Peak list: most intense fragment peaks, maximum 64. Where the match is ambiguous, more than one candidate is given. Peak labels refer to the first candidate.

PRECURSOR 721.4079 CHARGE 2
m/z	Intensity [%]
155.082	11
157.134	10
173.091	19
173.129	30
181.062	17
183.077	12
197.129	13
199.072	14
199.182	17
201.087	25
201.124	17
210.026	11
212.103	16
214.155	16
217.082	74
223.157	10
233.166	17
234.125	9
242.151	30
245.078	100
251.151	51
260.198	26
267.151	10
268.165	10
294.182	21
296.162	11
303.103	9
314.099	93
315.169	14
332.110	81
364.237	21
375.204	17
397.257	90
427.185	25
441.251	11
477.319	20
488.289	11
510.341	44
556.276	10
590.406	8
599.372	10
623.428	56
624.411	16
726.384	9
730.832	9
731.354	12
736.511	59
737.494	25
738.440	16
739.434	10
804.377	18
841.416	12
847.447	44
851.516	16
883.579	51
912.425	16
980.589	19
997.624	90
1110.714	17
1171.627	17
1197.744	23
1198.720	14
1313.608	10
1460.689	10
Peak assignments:
internal-SL-CO 173.13
internal-SL 201.12
a2 217.08
internal-IH-CO 223.16
b2 245.08
internal-IH 251.15
y2 260.20
b3-H2O 314.10
internal-SLN 315.17
b3 332.11
internal-LIH 364.24
internal-LNF 375.20
y3 397.26
b4-H2O 427.19
internal-LLIH 477.32
internal-LNFL 488.29
y4 510.34
y10²⁺ 599.37
y5 623.43
y6 736.51
y7 883.58
y8-NH3 980.59
y8 997.62
y9 1110.71
y10 1197.74
Matches:
* DESLNFLLIHLK - 99%
PTMs: none
Precursor mass error: +2.5 ppm
Matched intensity: 64%
Bond coverage: 9 of 11
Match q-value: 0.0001
Probably co-isolated: EAIQIFFDDNKDAVDFFK/3 at m/z 721.35, with b2 201.09, y2 294.18, y3 441.25, y4 556.28, y6 726.38, y7 841.42, y11 1313.61

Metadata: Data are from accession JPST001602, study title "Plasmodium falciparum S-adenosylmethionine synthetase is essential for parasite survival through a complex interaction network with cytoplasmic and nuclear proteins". Recorded for this sample: organism: Plasmodium falciparum; strain: NF54; extract: streptavidin pull-down of biotinylated proteins; method: nanoLC-MS/MS Orbitrap Exploris 480 DDA positive mode. The proteins had been digested by trypsin. MS2 fragmentation method: HCD.